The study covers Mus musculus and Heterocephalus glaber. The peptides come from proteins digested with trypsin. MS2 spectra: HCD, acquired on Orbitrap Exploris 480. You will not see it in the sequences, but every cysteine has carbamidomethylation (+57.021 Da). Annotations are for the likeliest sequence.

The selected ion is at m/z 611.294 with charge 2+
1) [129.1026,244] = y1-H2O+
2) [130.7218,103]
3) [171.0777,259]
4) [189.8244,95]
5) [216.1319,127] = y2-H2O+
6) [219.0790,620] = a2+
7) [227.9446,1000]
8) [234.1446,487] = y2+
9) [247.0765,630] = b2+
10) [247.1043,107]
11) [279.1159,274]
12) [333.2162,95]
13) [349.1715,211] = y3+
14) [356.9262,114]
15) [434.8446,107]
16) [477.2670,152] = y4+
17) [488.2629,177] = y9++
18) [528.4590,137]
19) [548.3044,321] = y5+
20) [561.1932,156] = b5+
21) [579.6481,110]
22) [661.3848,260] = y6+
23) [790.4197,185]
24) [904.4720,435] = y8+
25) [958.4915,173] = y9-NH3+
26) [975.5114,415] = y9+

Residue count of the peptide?
The peptide has 11 residues.

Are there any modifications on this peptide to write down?
The answer is no.

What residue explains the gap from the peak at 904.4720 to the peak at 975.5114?
Subtraction gives 71.0394, which matches the residue mass of alanine (A) (71.0371).

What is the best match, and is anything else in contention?
1. DMANEIAKDSK (almost certain, 99%)

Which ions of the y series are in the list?
y2, y3, y4, y5, y6, y8 and y9.

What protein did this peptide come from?
BTB/POZ domain-containing protein KCTD16 (Kctd16, A0AAX6THF2, Heterocephalus glaber), residues 60 to 70.